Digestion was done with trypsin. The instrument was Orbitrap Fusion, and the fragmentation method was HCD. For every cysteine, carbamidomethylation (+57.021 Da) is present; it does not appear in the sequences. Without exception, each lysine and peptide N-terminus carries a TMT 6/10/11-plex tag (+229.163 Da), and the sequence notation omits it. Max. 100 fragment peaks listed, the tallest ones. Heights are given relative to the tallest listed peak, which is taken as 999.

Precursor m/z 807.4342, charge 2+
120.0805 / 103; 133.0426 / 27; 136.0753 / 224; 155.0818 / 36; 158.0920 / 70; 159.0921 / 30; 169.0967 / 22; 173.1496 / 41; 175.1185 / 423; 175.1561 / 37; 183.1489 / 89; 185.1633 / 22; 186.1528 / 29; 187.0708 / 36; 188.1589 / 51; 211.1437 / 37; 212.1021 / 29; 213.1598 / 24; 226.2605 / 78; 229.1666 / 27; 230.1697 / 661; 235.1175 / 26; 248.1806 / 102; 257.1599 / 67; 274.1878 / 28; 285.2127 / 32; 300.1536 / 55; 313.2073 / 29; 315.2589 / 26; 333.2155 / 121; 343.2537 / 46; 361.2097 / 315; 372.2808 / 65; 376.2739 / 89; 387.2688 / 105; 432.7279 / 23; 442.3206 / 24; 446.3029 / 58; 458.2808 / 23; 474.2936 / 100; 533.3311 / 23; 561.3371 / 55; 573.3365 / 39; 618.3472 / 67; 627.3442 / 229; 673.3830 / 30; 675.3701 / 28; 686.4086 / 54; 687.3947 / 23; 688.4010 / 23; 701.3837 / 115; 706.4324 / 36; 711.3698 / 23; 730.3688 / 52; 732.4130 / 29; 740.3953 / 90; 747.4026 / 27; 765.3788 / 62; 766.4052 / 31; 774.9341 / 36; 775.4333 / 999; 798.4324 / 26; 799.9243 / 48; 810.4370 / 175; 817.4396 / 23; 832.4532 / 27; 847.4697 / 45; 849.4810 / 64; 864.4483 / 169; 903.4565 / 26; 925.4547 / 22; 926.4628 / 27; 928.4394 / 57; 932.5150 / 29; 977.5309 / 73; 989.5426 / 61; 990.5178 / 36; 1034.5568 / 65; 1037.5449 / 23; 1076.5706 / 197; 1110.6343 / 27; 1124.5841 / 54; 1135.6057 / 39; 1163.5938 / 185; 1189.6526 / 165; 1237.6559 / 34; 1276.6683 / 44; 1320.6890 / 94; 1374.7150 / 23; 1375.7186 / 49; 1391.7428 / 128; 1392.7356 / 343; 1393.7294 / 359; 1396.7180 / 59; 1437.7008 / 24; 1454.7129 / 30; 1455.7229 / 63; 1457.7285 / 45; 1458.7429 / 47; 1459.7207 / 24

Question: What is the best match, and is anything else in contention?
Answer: MISGM(+15.99)YLGEIVR (0.95) / M(+15.99)ISGMYLGEIVR (0.05)
Same sequence; the site is what is uncertain.

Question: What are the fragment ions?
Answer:
y1	175.1185
y2	274.1878
y3	387.2688
y5	573.3365
y6	686.4086
y7	849.4810
b1	361.2097
b2	474.2936
b3	561.3371
b4	618.3472
b5	765.3788
b6	928.4394
y1-NH3	158.0920
y2-NH3	257.1599
y7-NH3	832.4532
y8-CH4SO	932.5150
y9-CH4SO	989.5426
y10-CH4SO	1076.5706
y11-CH4SO	1189.6526
b5-CH4SO	701.3837
b6-CH4SO	864.4483
b7-CH4SO	977.5309
b8-CH4SO	1034.5568
b9-CH4SO	1163.5938
a1	333.2155
a2	446.3029
a3	533.3311
prec-CH4SO^2	775.4333
prec-H2O^2	798.4324
LGE internal	300.1536
immonium Y	136.0753
cleaved tag	230.1697

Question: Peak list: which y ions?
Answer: y1, y2, y3, y5, y6 and y7.

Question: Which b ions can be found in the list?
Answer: b1, b2, b3, b4, b5 and b6.

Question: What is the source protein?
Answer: Hexokinase-3 (HK3, P52790), residues 750 to 761 (shared; other genes: 2).

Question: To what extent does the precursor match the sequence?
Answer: The deviation from the calculated m/z of 807.4333 is +1.2 ppm.